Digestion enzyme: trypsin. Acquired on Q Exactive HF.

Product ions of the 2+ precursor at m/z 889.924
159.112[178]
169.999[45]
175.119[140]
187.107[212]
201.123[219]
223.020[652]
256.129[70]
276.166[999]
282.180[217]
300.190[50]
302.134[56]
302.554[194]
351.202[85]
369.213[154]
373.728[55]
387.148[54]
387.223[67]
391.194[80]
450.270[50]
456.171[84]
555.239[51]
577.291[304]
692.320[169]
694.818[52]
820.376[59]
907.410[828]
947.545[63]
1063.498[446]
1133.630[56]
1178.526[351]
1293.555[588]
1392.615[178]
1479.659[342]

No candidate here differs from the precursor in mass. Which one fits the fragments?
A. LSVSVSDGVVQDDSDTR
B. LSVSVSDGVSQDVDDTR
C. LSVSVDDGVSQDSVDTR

(C)
Matched b and y ions by option: 9 for A, 9 for B and 15 for C.

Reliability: almost certain
Interpreted peaks: 276.166 y2; 907.410 y8; 1293.555 y12; 1063.498 y10; 1178.526 y11; 1479.659 y14; 577.291 y5; 201.123 b2; 282.180 b3-H2O; 187.107 int. SV; 159.112 int. SV-CO; 1392.615 y13; 692.320 y6; 369.213 b4-H2O; 175.119 y1; 391.194 y3; 387.223 b4; 820.376 y7; 302.134 int. SVD; 387.148 int. VDDG; 300.190 b3